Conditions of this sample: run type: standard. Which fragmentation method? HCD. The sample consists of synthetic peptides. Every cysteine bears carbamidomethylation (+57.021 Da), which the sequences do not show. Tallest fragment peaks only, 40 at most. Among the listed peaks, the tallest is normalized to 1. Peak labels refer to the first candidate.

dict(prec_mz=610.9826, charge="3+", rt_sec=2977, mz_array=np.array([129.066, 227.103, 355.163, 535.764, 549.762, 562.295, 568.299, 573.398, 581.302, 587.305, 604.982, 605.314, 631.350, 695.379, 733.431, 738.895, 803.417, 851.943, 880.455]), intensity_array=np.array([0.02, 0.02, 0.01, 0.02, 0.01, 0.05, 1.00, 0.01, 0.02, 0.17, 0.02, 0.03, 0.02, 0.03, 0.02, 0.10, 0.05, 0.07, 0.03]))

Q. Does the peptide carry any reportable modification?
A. The answer is no.

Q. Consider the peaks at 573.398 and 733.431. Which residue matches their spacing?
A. They sit 160.033 apart, and that matches cysteine (C) with carbamidomethylation (residue mass 160.031).

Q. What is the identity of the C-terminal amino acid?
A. That is lysine (K).

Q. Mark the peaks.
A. 573.398: y5 | 733.431: y6 +C | 631.350: y9^2 +RWW | 695.379: y10^2 +Q | 738.895: y11^2 +S | 803.417: y12^2 +E | 851.943: y13^2 +P | 568.299: y13^3 | 880.455: y14^2 +G | 587.305: y14^3 | 129.066: b2 +AG | 355.163: b4 +PE | 549.762: b9^2 | 604.982: precursor-H2O^3 | 605.314: precursor-NH3^3

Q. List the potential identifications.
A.
  AGPESQRWWCLLSLK (99%)